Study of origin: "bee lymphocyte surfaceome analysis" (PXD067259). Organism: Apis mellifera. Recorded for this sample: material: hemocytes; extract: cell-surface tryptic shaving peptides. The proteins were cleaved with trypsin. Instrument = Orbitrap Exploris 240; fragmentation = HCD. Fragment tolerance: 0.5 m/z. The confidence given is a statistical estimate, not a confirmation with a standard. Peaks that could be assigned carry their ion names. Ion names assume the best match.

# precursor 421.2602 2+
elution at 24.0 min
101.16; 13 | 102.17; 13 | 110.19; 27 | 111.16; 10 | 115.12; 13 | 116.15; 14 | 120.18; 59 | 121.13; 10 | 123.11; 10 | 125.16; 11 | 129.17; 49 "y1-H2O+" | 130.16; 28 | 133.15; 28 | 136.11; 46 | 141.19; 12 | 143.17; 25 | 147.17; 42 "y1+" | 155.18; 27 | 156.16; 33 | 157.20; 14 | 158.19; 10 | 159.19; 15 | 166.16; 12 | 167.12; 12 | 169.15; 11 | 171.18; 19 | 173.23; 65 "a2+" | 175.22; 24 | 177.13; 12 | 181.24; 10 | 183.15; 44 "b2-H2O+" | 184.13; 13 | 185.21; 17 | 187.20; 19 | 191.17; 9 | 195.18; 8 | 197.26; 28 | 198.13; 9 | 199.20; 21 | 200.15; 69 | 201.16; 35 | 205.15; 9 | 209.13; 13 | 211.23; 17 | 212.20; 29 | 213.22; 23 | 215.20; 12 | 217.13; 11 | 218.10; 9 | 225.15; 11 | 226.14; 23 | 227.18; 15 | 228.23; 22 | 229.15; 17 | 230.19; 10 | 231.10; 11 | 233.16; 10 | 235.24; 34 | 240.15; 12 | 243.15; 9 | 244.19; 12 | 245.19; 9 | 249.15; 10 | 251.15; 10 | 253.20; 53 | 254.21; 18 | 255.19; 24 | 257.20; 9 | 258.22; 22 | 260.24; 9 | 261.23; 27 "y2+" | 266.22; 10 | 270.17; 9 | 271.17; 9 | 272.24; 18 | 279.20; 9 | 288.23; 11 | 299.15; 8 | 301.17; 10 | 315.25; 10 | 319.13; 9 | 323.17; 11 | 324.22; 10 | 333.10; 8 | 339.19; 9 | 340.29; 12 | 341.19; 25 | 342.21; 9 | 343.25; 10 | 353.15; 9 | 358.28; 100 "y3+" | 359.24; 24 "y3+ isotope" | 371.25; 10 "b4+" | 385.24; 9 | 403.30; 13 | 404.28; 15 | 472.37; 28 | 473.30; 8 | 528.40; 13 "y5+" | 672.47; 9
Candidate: LSLGLPNK 99%
Elemental formula: C38H68N10O11
Monoisotopic mass: 840.5069 Da
Precursor error: -1.3 ppm
Intensity explained: 20%
Cleavages seen: 5 of 7
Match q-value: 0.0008
Source protein: Uncharacterized protein LOC410793 (LOC410793, A0A7M7GX17)
Organism: Apis mellifera
Neutral mass: 840.506 Da
Stretches of unproven order: L1-L3